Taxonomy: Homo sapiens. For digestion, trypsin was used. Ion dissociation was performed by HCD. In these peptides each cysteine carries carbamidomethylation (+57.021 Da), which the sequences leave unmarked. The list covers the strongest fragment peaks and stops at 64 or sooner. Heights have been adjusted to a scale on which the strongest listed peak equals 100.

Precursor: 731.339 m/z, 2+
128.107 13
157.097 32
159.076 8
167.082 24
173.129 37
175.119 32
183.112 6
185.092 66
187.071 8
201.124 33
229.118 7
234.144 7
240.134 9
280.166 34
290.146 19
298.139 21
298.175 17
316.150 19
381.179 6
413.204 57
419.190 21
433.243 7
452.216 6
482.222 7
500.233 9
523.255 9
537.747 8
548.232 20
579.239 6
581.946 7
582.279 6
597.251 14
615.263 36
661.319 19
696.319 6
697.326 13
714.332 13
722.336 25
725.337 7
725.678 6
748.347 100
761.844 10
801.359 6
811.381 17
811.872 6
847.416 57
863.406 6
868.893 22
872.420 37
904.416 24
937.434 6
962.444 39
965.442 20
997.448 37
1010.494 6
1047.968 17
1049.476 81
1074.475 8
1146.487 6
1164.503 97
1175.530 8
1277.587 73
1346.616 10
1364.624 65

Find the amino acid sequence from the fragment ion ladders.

With a charge of 2+, the precursor at m/z 731.339 amounts to 1460.663 Da as a neutral molecule.

Series: y; read from: C-terminus; start: water plus a proton (19.018):
y1 175.119: +156.101 = R
y2 290.146: +115.027 = D
y3 419.190: +129.044 = E
y4 548.232: +129.042 = E
y5 661.319: +113.087 = L/I
y6 748.347: +87.028 = S
y7 847.416: +99.069 = V
y8 962.444: +115.028 = D
y9 1049.476: +87.032 = S
y10 1164.503: +115.027 = D
y11 1277.587: +113.084 = L/I
y12 1364.624: +87.037 = S
Subtracting the last y ion from MH+: 97.05 = P

For the b series, read from the N-terminus and start from a proton (1.007):
b2 185.092: +184.085 = possibly P + S
b3 298.175: +113.083 = L/I
b4 413.204: +115.029 = D
b5 500.233: +87.029 = S
b6 615.263: +115.030 = D
b7 714.332: +99.069 = V
b8 801.359: +87.027 = S

The match is the peptide PSLDSDVSLEEDR. Its calculated mass is 1460.663 Da. These steps cannot tell L from I.

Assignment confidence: confident, 99%
Peak annotations: 157.097 = a2, 167.082 = b2-H2O, 173.129 = internal-SL-CO, 175.119 = y1, 183.112 = internal-SL-H2O, 185.092 = b2, 201.124 = internal-SL, 229.118 = internal-LD, 280.166 = b3-H2O, 290.146 = y2, 298.139 = internal-SLD-H2O, 298.175 = b3, 316.150 = internal-SLD, 413.204 = b4, 419.190 = y3, 482.222 = b5-H2O, 500.233 = b5, 548.232 = y4, 597.251 = b6-H2O, 615.263 = b6, 661.319 = y5, 696.319 = b7-H2O, 714.332 = b7, 722.336 = prec-H2O++, 748.347 = y6, 801.359 = b8, 847.416 = y7, 962.444 = y8, 1049.476 = y9, 1146.487 = y10-H2O, 1164.503 = y10, 1277.587 = y11, 1346.616 = y12-H2O, 1364.624 = y12